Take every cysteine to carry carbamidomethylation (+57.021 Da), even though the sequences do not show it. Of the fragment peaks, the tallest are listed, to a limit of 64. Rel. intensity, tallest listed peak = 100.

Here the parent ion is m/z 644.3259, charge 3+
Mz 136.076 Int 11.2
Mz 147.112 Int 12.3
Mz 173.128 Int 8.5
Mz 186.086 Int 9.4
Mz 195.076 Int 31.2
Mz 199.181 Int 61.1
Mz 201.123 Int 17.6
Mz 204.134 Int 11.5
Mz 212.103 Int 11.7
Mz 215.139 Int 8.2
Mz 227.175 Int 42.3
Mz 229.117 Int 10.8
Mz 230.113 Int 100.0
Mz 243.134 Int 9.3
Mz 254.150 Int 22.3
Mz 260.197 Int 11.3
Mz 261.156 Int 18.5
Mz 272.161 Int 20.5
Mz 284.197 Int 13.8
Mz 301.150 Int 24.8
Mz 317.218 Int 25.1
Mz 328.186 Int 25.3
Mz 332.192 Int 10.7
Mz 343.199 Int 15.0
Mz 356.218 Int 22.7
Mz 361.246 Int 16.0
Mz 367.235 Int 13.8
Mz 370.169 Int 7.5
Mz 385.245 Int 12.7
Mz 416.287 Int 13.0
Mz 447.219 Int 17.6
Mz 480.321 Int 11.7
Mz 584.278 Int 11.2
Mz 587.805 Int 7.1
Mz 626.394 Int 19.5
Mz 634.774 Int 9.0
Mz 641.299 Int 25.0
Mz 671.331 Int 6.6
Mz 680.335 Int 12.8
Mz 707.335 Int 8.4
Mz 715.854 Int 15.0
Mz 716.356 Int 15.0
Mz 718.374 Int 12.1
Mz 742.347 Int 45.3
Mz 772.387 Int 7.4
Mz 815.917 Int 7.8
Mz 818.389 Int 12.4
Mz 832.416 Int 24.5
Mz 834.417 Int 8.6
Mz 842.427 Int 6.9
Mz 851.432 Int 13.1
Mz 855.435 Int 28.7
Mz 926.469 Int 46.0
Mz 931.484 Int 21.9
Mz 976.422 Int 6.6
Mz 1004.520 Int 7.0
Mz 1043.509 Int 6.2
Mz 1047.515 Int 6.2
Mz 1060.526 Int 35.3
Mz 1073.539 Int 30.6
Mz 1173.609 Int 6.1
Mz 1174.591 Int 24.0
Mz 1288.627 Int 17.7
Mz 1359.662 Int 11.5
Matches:
1. TQASLAANTFAITGHGENK	99%
PTMs: none | Formula: C82H131N25O29 | Calculated monoisotopic mass: 1929.9545 Da | Explained intensity: 53% | Backbone bonds with an ion: 15 of 18 | Taxon: Psylliodes chrysocephalus | Precursor neutral mass: 1929.956 Da
Fragment ions: 147.112 = y1, 173.128 = int SL-CO, 186.086 = int AN, 201.123 = int SL, 212.103 = b2-H2O, 215.139 = int IT, 230.113 = b2, 254.150 = int ASL-H2O, 261.156 = y2, 272.161 = int ASL, 301.150 = b3, 343.199 = int ASLA, 370.169 = b4-H2O, 447.219 = y4, 584.278 = y5, 641.299 = y6, 671.331 = y13-H2O++, 680.335 = y13++, 707.335 = y14-NH3++, 715.854 = y14++, 716.356 = y14++ 13C, 742.347 = y7, 815.917 = y16++, 842.427 = y17-H2O++, 851.432 = y17++, 855.435 = y8, 926.469 = y9, 1073.539 = y10, 1174.591 = y11, 1288.627 = y12, 1359.662 = y13

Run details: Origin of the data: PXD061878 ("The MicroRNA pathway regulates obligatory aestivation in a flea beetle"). Species of origin: Psylliodes chrysocephalus. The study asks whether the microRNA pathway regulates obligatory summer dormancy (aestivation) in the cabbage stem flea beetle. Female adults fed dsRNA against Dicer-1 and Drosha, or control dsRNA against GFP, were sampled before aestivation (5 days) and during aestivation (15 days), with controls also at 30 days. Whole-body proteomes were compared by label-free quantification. Sample conditions: material: whole body, adult females (pool of 4). Proteolysis: trypsin. Fragment spectra were generated by HCD and measured on Q Exactive.